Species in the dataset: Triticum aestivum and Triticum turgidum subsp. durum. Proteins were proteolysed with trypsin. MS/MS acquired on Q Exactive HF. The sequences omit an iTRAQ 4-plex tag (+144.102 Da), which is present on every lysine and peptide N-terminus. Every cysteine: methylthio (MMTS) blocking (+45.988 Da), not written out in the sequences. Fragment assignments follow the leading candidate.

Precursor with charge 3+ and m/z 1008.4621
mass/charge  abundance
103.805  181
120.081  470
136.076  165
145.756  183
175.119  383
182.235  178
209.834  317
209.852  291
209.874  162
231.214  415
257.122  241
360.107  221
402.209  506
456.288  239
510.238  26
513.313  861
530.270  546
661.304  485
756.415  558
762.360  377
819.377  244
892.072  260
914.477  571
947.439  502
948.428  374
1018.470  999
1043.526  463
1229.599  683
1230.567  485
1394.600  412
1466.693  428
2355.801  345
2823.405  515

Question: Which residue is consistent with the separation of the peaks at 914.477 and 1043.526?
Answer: The gap comes to 129.049. The residue that fits is glutamate (E), residue mass 129.043.

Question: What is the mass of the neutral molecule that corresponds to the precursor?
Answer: (m/z − 1.00728) × 3 = 3022.364 Da.

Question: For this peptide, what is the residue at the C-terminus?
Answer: Arginine (R)

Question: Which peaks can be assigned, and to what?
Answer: 1018.470 -> b9, 513.313 -> y5, 1229.599 -> y12, 914.477 -> y9, 756.415 -> y7, 530.270 -> b4, 402.209 -> b3, 947.439 -> b8, 661.304 -> b5, 120.081 -> imm F, 1043.526 -> y10, 1466.693 -> y15-CH4SO, 1394.600 -> b12, 175.119 -> y1, 762.360 -> b6, 819.377 -> b7, 257.122 -> int(GQA), 456.288 -> y4

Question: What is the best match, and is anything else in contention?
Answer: AADQMTGQAFNDVGPM(ox)GEEGTGWGPALR (prob. 99%)